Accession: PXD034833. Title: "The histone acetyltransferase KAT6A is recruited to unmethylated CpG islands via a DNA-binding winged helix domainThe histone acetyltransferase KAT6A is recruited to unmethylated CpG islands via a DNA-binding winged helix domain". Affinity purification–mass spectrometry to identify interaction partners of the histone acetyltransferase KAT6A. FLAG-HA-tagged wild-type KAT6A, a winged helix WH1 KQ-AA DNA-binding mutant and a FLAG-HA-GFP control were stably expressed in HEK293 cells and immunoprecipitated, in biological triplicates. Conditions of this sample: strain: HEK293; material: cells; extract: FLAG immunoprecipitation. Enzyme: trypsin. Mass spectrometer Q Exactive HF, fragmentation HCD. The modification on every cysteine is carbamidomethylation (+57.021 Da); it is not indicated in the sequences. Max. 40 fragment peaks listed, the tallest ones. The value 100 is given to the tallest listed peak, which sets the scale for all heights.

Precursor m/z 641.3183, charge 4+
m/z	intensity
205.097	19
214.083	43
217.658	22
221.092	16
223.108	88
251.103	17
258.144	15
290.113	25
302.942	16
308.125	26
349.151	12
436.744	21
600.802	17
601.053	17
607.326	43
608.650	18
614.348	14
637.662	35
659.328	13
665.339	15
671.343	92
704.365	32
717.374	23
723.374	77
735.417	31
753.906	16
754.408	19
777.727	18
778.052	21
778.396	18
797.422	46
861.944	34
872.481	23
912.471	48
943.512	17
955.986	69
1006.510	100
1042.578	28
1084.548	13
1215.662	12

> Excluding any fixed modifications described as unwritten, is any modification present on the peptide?
No, there is none to report.

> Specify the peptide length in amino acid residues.
Residues: 23.

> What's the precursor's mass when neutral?
Neutral mass: 2561.244 Da; formula: (m/z − 1.00728) × 4.

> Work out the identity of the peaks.
y5 (607.326) | y6 (735.417) | y7 (872.481) | y7^2+ (436.744) | y10 (1215.662) | y12^2+ (753.906) | y13^2+ (797.422) | y14^2+ (861.944) | y15^2+ (912.471) | y15^3+ (608.650) | y16^2+ (955.986) | y16^3+ (637.662) | y17^2+ (1006.510) | y17^3+ (671.343) | y18^3+ (704.365) | y19^2+ (1084.548) | y19^3+ (723.374) | y20^3+ (777.727) | b3-18 (214.083) | internal YG (221.092) | internal SY-28 (223.108) | internal SY (251.103) | internal KE (258.144) | internal SYG-18 (290.113) | internal SYG (308.125) | y12^2+ isotope (754.408)

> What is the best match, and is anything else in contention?
GSSYGVTSTESYKETLHKTMVTR
P(correct): 0.99